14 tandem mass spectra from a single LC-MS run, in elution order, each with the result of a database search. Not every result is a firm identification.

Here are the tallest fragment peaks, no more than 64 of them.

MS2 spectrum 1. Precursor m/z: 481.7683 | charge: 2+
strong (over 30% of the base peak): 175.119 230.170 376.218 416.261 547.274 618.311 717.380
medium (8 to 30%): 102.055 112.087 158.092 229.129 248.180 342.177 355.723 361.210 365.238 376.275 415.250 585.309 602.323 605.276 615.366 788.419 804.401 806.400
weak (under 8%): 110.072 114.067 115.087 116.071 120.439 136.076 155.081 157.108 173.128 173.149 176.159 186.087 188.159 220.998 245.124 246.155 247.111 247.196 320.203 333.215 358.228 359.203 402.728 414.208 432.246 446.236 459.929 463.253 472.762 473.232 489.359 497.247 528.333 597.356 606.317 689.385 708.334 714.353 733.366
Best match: [TMT6plex]-MADAVAR (98%)
Interpreted peaks: R-NH3 immonium = 112.087, y1-H2O = 157.108, y1-NH3 = 158.092, y1 = 175.119, y2-NH3 = 229.129, tag ion = 230.170, y2 = 246.155, a1 = 333.215, b1 = 361.210, y4 = 416.261, b2 = 432.246, precursor-H2O²⁺ = 472.762, b3 = 547.274, y6 = 602.323, b4 = 618.311, a5 = 689.385, b5 = 717.380, b6 = 788.419

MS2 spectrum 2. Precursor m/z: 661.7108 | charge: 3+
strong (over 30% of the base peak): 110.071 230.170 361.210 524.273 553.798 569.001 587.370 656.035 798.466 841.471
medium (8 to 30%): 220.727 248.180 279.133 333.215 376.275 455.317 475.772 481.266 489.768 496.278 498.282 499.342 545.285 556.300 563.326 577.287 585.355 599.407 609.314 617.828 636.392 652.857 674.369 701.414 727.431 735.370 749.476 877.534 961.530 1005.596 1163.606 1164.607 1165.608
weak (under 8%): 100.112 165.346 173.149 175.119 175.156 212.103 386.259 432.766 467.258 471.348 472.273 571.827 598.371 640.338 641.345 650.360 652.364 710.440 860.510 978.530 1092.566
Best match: [TMT6plex]-NQIAANHQQLK[TMT6plex]PY (99%)
Interpreted peaks: H immonium = 110.071, tag ion = 230.170, y2 = 279.133, b2 = 472.273, b7²⁺ = 489.768, b8-NH3²⁺ = 545.285, b8²⁺ = 553.798, y7²⁺ = 571.827, b3 = 585.355, QLK[TMT6plex] internal = 599.407, b9-NH3²⁺ = 609.314, b9²⁺ = 617.828, y3 = 636.392, precursor-NH3³⁺ = 656.035, b10²⁺ = 674.369, b5 = 727.431, y4 = 749.476, b6 = 841.471, y5-NH3 = 860.510, y5 = 877.534, b7 = 978.530, y6 = 1005.596

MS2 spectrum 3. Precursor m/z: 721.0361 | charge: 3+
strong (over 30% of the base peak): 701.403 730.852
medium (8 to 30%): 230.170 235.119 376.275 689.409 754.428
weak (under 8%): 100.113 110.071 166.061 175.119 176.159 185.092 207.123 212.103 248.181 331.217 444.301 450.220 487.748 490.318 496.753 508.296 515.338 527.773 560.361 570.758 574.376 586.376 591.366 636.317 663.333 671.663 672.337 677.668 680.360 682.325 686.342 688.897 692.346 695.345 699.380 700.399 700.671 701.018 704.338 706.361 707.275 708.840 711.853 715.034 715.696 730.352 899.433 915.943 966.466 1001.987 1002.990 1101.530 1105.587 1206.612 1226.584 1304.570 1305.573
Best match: [TMT6plex]-TIAADPHTAYDYTNK[TMT6plex] + a sodium ion in place of a proton (+21.982 Da) (site open) (90%)
Interpreted peaks: H immonium = 110.071, PH-CO internal = 207.123, tag ion = 230.170, PH internal = 235.119, b1 = 331.217, y1 = 376.275, b2 = 444.301, y2 = 490.318, b3 = 515.338, b4 = 586.376, y3 = 591.366, y9²⁺ = 682.325, b5 = 701.403, b11²⁺ = 704.338, PHTAYD[Cation:Na] internal = 707.275, precursor-H2O³⁺ = 715.034, y10²⁺ = 730.852, y4 = 754.428, y14²⁺ = 915.943, y8 = 1226.584

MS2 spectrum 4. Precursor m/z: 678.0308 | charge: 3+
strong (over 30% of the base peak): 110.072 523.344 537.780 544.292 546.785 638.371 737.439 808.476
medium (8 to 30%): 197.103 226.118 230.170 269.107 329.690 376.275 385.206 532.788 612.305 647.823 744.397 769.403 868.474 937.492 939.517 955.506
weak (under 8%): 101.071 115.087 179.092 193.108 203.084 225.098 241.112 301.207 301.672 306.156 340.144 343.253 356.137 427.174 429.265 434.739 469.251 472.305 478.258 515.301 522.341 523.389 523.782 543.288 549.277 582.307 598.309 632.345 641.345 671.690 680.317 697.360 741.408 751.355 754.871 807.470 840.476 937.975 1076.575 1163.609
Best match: [TMT6plex]-AQDPQVSHMAVDFK[TMT6plex] with an M+1 precursor (99%)
Interpreted peaks: Q immonium = 101.071, H immonium = 110.072, SH-CO internal = 197.103, MA internal = 203.084, SH internal = 225.098, PQ internal = 226.118, tag ion = 230.170, HM-CO internal = 241.112, HM internal = 269.107, b1 = 301.207, HMA internal = 340.144, SHM internal = 356.137, y1 = 376.275, SHMA internal = 427.174, b2 = 429.265, y2 = 523.344, b8-H2O²⁺ = 537.780, b3 = 544.292, b8²⁺ = 546.785, PQVSH internal = 549.277, y8²⁺ = 582.307, b9²⁺ = 612.305, y3 = 638.371, b4 = 641.345, b10²⁺ = 647.823, precursor-H2O³⁺ = 671.690, PQVSHM internal = 680.317, b11²⁺ = 697.360, y4 = 737.439, a5 = 741.408, y11²⁺ = 744.397, b12²⁺ = 754.871, b5 = 769.403, y5 = 808.476, a6 = 840.476, b6 = 868.474, b7-H2O = 937.492, y6 = 939.517, b7 = 955.506, y7 = 1076.575, y8 = 1163.609

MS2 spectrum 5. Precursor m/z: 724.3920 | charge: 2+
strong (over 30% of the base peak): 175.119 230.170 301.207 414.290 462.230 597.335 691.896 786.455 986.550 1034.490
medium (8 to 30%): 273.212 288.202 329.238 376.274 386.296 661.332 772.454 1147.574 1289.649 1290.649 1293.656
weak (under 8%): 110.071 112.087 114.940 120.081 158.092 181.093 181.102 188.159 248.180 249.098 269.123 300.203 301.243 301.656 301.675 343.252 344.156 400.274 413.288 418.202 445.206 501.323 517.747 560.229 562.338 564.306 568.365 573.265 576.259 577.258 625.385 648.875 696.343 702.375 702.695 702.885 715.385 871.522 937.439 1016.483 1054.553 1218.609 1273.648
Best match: [TMT6plex]-ALPGGFVDTGER (99%)
Interpreted peaks: R-NH3 immonium = 112.087, F immonium = 120.081, y1-NH3 = 158.092, y1 = 175.119, tag ion = 230.170, a1 = 273.212, b1 = 301.207, y3-NH3 = 344.156, a2 = 386.296, b2 = 414.290, y4-NH3 = 445.206, y4 = 462.230, y10²⁺ = 517.747, y5-NH3 = 560.229, b4 = 568.365, PGGFVD internal = 573.265, y5 = 577.258, b5 = 625.385, precursor-H2O²⁺ = 715.385, b6 = 772.454, b7 = 871.522, y9 = 937.439, b8 = 986.550, y10-H2O = 1016.483, y10 = 1034.490, y11 = 1147.574

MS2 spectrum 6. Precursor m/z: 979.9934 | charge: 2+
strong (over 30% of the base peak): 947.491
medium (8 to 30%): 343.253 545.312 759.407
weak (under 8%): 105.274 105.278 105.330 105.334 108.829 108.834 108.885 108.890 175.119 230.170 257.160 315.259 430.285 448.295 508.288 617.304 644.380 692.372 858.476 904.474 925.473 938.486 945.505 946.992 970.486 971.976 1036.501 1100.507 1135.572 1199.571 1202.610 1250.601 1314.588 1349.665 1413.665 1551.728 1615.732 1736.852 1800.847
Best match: [TMT6plex]-ISDVDVSQEM[Oxidation]TSFVR with an M+1 precursor (99%)
Interpreted peaks: y1 = 175.119, tag ion = 230.170, y2-NH3 = 257.160, a1 = 315.259, b1 = 343.253, b2 = 430.285, y4 = 508.288, b3 = 545.312, b4 = 644.380, y6-CH4SO = 692.372, b5 = 759.407, b6 = 858.476, b7 = 945.505, precursor-CH4SO²⁺ = 947.491, precursor-H2O²⁺ = 970.486, y9-CH4SO = 1036.501, y9 = 1100.507, y10-CH4SO = 1135.572, y10 = 1199.571, b9 = 1202.610, y11-CH4SO = 1250.601, y11 = 1314.588, y12-CH4SO = 1349.665, y12 = 1413.665, y14-CH4SO = 1551.728, y14 = 1615.732

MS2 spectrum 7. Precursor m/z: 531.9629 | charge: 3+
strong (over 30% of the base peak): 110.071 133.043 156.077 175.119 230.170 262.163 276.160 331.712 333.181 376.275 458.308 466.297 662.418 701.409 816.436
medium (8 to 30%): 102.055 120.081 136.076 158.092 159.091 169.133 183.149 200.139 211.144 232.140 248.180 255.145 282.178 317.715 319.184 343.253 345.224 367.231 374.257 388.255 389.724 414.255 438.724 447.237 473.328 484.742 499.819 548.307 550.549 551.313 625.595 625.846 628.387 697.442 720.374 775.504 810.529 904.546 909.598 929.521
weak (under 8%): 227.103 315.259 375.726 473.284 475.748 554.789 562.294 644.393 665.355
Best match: [TMT6plex]-PSHNLDGWILGR (99%)
Interpreted peaks: H immonium = 110.071, y1-NH3 = 158.092, W immonium = 159.091, y1 = 175.119, tag ion = 230.170, y2 = 232.140, b3²⁺ = 276.160, b4²⁺ = 333.181, y3 = 345.224, b5²⁺ = 389.724, b2 = 414.255, b6-NH3²⁺ = 438.724, b6²⁺ = 447.237, y4 = 458.308, b7²⁺ = 475.748, b3 = 551.313, y5 = 644.393, b4 = 665.355, y6 = 701.409, y7 = 816.436, y8 = 929.521

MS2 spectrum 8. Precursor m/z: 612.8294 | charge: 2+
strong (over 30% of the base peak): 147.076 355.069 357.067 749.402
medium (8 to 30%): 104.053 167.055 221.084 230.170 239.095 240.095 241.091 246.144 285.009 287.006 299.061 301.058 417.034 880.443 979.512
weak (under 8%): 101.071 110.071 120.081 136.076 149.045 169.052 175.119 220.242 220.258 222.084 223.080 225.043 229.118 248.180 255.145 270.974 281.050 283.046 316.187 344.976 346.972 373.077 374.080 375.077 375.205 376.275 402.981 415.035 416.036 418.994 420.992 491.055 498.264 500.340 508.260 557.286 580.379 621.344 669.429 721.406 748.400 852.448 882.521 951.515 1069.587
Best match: [TMT6plex]-YDLQMVVQ (99%)
Interpreted peaks: Q immonium = 101.071, M immonium = 104.053, Y immonium = 136.076, y1 = 147.076, y2-NH3 = 229.118, tag ion = 230.170, y2 = 246.144, b2 = 508.260, b3 = 621.344, a4 = 721.406, b4 = 749.402, a5 = 852.448, b5 = 880.443, a6 = 951.515, b6 = 979.512

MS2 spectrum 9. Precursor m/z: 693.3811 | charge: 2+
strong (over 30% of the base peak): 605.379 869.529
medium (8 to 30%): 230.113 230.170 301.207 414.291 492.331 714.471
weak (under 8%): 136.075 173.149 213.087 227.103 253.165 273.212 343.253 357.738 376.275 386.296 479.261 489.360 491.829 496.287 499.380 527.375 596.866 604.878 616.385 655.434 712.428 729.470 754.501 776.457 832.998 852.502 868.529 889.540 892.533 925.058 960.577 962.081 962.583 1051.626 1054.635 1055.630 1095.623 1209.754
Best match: [TMT6plex]-LTTALYYTPN (80%)
Interpreted peaks: Y immonium = 136.075, y2-NH3 = 213.087, y2 = 230.113, tag ion = 230.170, b1 = 343.253, b4 = 616.385, b5 = 729.470, b6 = 892.533

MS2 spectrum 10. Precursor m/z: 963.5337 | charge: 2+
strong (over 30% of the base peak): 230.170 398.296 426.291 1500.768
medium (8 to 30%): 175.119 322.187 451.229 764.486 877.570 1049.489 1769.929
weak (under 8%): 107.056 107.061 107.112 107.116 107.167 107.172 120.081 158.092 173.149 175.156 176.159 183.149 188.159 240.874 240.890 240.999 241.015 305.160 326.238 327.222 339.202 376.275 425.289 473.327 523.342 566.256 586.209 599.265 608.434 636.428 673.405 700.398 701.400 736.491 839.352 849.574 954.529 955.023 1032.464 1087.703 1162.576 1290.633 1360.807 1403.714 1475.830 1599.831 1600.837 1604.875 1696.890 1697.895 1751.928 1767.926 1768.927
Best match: [TMT6plex]-PVPLQIPIGSEDEFR (99%)
Interpreted peaks: F immonium = 120.081, y1-NH3 = 158.092, y1 = 175.119, tag ion = 230.170, y2-NH3 = 305.160, y2 = 322.187, b1 = 327.222, PLQ internal = 339.202, a2 = 398.296, b2 = 426.291, y3 = 451.229, b3 = 523.342, y4 = 566.256, PIGSED internal = 599.265, a4 = 608.434, b4 = 636.428, a5 = 736.491, b5 = 764.486, y7 = 839.352, a6 = 849.574, b6 = 877.570, precursor-H2O²⁺ = 954.529, precursor-NH3²⁺ = 955.023, y9-NH3 = 1032.464, y9 = 1049.489, b8 = 1087.703, y10 = 1162.576, y11 = 1290.633, b11 = 1360.807, y12 = 1403.714, b12 = 1475.830, y13 = 1500.768, y14 = 1599.831, y14 M+1 = 1600.837, b13 = 1604.875, b14 = 1751.928

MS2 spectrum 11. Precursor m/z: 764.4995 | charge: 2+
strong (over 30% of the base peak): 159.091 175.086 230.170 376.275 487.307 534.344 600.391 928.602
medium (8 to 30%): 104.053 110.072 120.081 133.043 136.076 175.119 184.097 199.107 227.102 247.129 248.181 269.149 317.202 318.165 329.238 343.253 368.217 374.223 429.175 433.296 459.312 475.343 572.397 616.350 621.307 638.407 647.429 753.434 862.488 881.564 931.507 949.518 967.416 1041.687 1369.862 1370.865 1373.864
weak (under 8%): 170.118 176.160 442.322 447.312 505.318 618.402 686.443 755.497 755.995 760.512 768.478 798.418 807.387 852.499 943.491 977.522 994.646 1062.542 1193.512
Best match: [TMT6plex]-SGIIPALLTGK[TMT6plex] (99%)
Interpreted peaks: tag ion = 230.170, b1 = 317.202, b2 = 374.223, y1 = 376.275, y2 = 433.296, a3 = 459.312, b3 = 487.307, y3 = 534.344, a4 = 572.397, b4 = 600.391, y4 = 647.429, precursor-H2O²⁺ = 755.497, precursor-H2O²⁺ M+1 = 755.995, y5 = 760.512, b6 = 768.478, b7 = 881.564, y7 = 928.602, b8 = 994.646, y8 = 1041.687

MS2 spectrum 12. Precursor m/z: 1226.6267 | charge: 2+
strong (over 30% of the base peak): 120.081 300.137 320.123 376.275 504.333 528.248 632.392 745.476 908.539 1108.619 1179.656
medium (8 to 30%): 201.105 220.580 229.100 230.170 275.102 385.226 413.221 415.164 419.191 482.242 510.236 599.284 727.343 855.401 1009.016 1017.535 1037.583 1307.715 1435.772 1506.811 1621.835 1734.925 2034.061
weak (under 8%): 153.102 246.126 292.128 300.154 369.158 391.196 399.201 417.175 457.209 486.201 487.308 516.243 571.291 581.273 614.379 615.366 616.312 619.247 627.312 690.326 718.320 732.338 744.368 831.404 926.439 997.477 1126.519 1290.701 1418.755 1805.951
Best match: DGFVPMALDAQQAAEYIQQK[TMT6plex] (99%)
Interpreted peaks: F immonium = 120.081, PM-CO internal = 201.105, PM internal = 229.100, tag ion = 230.170, a3 = 292.128, PMA internal = 300.137, ALD internal = 300.154, b3 = 320.123, y1 = 376.275, a4 = 391.196, AQQA internal = 399.201, PMAL internal = 413.221, b4 = 419.191, y2-NH3 = 487.308, y2 = 504.333, b5 = 516.243, PMALD internal = 528.248, PMALDA internal = 599.284, y3-H2O = 614.379, y3-NH3 = 615.366, y3 = 632.392, a7 = 690.326, b7 = 718.320, y4 = 745.476, b8 = 831.404, y5 = 908.539, y16-NH3²⁺ = 1009.016, y16²⁺ = 1017.535, y6 = 1037.583, y7 = 1108.619, y8 = 1179.656, y9 = 1307.715, y10-NH3 = 1418.755, y10 = 1435.772, y11 = 1506.811, y12 = 1621.835, y13 = 1734.925, y14 = 1805.951, y16 = 2034.061

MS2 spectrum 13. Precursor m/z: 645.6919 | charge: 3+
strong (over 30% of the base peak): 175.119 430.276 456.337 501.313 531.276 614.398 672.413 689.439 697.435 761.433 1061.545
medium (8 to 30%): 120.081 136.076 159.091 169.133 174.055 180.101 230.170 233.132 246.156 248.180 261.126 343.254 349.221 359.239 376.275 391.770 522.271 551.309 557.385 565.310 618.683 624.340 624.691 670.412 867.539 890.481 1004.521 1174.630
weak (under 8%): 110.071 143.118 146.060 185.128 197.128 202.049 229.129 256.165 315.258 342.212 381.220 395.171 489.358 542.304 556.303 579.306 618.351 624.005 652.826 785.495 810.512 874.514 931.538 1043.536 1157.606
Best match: [TMT6plex]-ILTDW[Dioxidation]NGLM[Oxidation]IAALAR (90%)
Interpreted peaks: W immonium = 159.091, y1 = 175.119, IA internal = 185.128, y2-NH3 = 229.129, tag ion = 230.170, LM[Oxidation]-CO internal = 233.132, y2 = 246.156, IAA internal = 256.165, LM[Oxidation] internal = 261.126, a1 = 315.258, y3-NH3 = 342.212, b1 = 343.254, y7-CH4SO²⁺ = 349.221, y3 = 359.239, y7²⁺ = 381.220, y4 = 430.276, b2 = 456.337, y5 = 501.313, b3 = 557.385, y6 = 614.398, b4 = 672.413, y7-CH4SO = 697.435, y7 = 761.433, y9-CH4SO = 867.539, y8 = 874.514, b5 = 890.481, y9 = 931.538, b6 = 1004.521, b7-H2O = 1043.536, b7 = 1061.545, b8-NH3 = 1157.606, b8 = 1174.630

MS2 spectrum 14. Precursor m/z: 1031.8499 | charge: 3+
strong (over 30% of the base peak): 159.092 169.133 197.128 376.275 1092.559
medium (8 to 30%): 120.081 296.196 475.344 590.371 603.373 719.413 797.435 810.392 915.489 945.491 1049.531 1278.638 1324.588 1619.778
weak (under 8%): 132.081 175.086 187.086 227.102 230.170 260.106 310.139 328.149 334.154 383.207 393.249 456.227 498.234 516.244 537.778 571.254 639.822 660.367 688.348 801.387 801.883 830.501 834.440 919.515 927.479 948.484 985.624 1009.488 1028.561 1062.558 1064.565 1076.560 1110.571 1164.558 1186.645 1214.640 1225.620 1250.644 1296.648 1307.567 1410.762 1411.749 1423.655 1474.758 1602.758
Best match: no reliable match

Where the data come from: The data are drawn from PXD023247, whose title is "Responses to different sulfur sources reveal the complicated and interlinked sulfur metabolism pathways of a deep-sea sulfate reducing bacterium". Sample origin: Oceanidesulfovibrio marinus. Sample conditions: run type: fraction series; strain: CS1; material: cells. Enzyme: trypsin. Setup: Q Exactive Plus, HCD.